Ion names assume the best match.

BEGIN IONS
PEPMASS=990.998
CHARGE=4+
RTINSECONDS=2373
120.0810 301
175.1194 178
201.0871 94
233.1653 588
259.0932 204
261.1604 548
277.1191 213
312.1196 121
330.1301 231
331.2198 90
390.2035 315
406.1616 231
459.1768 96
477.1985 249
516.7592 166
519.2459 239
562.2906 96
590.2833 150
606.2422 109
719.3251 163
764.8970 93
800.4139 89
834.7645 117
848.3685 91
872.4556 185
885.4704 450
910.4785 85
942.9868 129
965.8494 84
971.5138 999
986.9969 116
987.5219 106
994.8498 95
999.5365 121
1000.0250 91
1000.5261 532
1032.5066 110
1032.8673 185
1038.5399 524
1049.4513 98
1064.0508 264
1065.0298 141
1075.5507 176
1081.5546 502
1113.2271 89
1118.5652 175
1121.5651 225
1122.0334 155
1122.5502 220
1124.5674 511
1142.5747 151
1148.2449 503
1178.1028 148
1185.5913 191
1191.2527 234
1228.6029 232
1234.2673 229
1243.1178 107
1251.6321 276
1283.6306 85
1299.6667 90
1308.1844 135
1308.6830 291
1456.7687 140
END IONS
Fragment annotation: y1 +R (175.1194), y2 +R (331.2198), y9 (1032.5066), y9 2+ (516.7592), y13 2+ (764.8970), y14 2+ +A (800.4139), y16 2+ +AV (885.4704), y17 2+ +D (942.9868), y18 2+ +I (999.5365), y19 2+ +E (1064.0508), y20 2+ +D (1121.5651), y21 2+ +I (1178.1028), y22 2+ +F (1251.6321), y22 3+ (834.7645), y23 2+ +I (1308.1844), y23 3+ (872.4556), y26 2+ +PSI (1456.7687), y26 3+ (971.5138), y27 3+ +S (1000.5261), y28 3+ +N (1038.5399), y29 3+ +E (1081.5546), y30 3+ +E (1124.5674), y31 3+ +A (1148.2449), y32 3+ +E (1191.2527), y33 3+ +E (1234.2673), b2 +IF (261.1604), b3 +E (390.2035), b4 +E (519.2459), b5 +A (590.2833), b6 +E (719.3251), b7 +E (848.3685), b9 +NS (1049.4513), y22-NH3 2+ (1243.1178), y23-NH3 2+ (1299.6667), a2 (233.1653), a5 (562.2906), int(EA) (201.0871), int(EE) (259.0932), int(FE) (277.1191), int(EEA-H2O) (312.1196), int(EEA) (330.1301), int(FEE) (406.1616), int(EEAE) (459.1768), int(FEEA) (477.1985), imm(F) (120.0810), y23 2+ isotope (1308.6830)
Call: IFEEAEENSPSIIFIDEIDAVAPKRDEASGEVERR
ID confidence: 99%
Other contenders: none close
Calculated mass: 3959.9389 Da | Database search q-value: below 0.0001 | Source protein: CDC48 cell division cycle protein family member (MMP0176, Q6M0U2) | Location: 262-296 | Organism: Methanococcus maripaludis | Neutral mass: 3959.963 Da

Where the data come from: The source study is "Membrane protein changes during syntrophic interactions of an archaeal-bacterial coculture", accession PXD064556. The study's record names Nitratidesulfovibrio vulgaris str. Hildenborough and Methanococcus maripaludis S2. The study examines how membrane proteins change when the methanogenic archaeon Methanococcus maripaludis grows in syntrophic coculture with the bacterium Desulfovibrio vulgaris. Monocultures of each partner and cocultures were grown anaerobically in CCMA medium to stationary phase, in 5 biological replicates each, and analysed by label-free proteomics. Conditions of this sample: treatment: monoculture; material: whole cells; medium: CCMA medium, anaerobic, 37 °C; time: stationary phase. Cleavage enzyme: trypsin. The spectra come from Orbitrap Exploris 480, and fragmentation was by HCD.